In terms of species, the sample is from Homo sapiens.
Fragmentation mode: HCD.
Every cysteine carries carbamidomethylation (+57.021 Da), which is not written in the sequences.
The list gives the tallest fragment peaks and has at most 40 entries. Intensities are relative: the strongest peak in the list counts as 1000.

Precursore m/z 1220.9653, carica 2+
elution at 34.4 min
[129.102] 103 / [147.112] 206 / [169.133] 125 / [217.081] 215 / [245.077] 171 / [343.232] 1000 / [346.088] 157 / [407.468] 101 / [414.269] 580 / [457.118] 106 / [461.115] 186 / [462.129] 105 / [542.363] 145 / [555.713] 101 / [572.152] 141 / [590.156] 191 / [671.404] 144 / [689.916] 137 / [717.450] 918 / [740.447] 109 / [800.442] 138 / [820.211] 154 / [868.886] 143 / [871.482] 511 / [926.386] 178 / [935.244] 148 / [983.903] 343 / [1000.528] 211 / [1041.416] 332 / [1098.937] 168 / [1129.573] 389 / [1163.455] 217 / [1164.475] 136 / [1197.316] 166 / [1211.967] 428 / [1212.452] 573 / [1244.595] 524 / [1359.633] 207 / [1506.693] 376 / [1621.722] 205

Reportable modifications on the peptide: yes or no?
Negative.

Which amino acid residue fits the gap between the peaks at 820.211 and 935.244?
For a gap of 115.033, the match is aspartate (D), with residue mass 115.027.

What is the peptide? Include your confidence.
{"DEDDDDDDFDDEEAEEKAPVK": "secure"}

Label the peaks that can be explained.
129.102 (y1-H2O), 147.112 (y1), 217.081 (a2), 245.077 (b2), 343.232 (y3), 346.088 (int. DDD), 414.269 (y4), 457.118 (b4-H2O), 461.115 (int. DDDD), 542.363 (y5), 572.152 (b5-H2O), 590.156 (b5), 671.404 (y6), 800.442 (y7), 820.211 (b7), 868.886 (y15^2), 871.482 (y8), 926.386 (y16^2), 935.244 (b8), 983.903 (y17^2), 1000.528 (y9), 1041.416 (y18^2), 1098.937 (y19^2), 1129.573 (y10), 1163.455 (y20^2), 1197.316 (b10), 1211.967 (prec-H2O^2), 1212.452 (prec-NH3^2), 1244.595 (y11), 1359.633 (y12), 1506.693 (y13), 1621.722 (y14)

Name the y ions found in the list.
y1, y3, y4, y5, y6, y7, y8, y9, y10, y11, y12, y13, y14, y15, y16, y17, y18, y19 and y20.